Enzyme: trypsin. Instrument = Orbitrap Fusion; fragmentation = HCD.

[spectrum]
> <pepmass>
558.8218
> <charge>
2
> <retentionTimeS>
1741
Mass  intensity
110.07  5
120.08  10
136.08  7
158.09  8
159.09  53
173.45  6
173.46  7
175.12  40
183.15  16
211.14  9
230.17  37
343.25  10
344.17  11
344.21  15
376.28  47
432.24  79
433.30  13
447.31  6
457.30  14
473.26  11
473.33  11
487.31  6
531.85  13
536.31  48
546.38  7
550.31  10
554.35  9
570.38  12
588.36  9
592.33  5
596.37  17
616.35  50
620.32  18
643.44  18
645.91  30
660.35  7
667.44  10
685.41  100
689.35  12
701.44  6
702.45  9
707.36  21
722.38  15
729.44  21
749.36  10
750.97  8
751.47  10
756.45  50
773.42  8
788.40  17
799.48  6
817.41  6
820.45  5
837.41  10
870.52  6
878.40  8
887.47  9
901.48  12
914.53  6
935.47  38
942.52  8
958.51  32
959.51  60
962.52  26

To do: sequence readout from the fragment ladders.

The precursor at m/z 558.8218 with charge 2+ has a neutral mass of 1115.629 Da.

y ladder, read from the C-terminal end, beginning with water plus a proton (19.018):
y1 175.12: +156.10 = R
y3 432.24: +257.12 = maybe A + W, or E + Q; order not shown
y5 660.35: +228.11 = maybe D + L/I, or E + V, or M + P; order not shown
Remaining mass between the last y ion and MH+: 456.29 = maybe A + R, or L/I + N, or Q + V, after taking off the terminal +229.16; order not shown

In the b series, reading runs from the N-terminus and begins at a proton (1.007):
b1 344.21: +343.20 = N with the terminal +229.16
b2 457.30: +113.09 = L/I
b3 570.38: +113.08 = L/I
b4 685.41: +115.03 = D
b5 756.45: +71.04 = A
b6 942.52: +186.07 = W
From the last b ion up to MH+ less water: 156.11 = R

Match = [+229.1629]-NLLDAWR, mass (calc.) = 1115.629 Da. Telling L from I takes more than these masses.

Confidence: 99%
Peak annotations: 175.12: y1 | 432.24: y3 | 660.35: y5 | 344.21: b1 | 457.30: b2 | 570.38: b3 | 685.41: b4 | 756.45: b5 | 942.52: b6 | 158.09: y1-NH3 | 344.17: y2-NH3 | 914.53: a6 | 550.31: precursor-NH3++ | 159.09: imm W | 230.17: tag ion